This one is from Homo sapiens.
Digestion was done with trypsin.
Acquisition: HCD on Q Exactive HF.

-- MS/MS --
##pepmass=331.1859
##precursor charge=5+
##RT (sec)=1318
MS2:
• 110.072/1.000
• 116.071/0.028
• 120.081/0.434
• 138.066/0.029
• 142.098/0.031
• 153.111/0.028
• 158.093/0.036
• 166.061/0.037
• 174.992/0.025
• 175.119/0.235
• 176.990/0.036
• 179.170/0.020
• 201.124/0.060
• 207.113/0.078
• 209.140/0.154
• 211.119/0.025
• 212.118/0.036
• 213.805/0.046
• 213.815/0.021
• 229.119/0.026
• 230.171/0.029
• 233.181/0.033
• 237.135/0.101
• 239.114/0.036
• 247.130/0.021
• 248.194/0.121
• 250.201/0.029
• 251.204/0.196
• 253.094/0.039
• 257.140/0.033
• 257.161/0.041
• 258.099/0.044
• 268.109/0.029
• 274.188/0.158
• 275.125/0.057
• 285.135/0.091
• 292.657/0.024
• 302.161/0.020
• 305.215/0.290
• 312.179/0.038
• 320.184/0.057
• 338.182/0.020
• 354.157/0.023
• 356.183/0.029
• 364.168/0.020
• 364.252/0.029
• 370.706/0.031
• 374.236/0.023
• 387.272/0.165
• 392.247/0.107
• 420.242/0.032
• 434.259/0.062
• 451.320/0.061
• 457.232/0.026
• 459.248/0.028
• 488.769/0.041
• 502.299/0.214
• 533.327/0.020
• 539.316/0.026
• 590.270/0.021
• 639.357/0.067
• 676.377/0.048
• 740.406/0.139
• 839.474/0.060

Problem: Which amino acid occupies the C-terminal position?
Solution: The residue is arginine (R).

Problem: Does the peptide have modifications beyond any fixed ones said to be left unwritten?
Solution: Yes. The peptide carries the following: a TMTpro tag on the N-terminus.

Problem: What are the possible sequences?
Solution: (tmtpro)-SFHHVTHDLVR (prob. 99%)

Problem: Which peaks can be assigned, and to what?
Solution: {"110.072": "imm H", "120.081": "imm F", "158.093": "y(1)-17", "175.119": "y(1)", "201.124": "int VT", "209.140": "int HV-28", "211.119": "int TH-28", "229.119": "int DL", "237.135": "int HV", "239.114": "int TH", "247.130": "int HH-28", "253.094": "int HD", "257.140": "int FH-28", "257.161": "y(2)-17", "274.188": "y(2)", "275.125": "int HH", "285.135": "int FH", "305.215": "cleaved tag", "320.184": "y(5)^2+", "338.182": "int HVT", "364.252": "a(1)", "370.706": "y(6)^2+", "387.272": "y(3)", "392.247": "b(1)", "420.242": "y(7)^2+", "488.769": "y(8)^2+", "502.299": "y(4)", "539.316": "b(2)", "639.357": "y(5)", "676.377": "b(3)", "740.406": "y(6)", "839.474": "y(7)"}

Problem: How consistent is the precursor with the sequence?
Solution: The computed m/z is 331.1856; the error is therefore +1.0 ppm.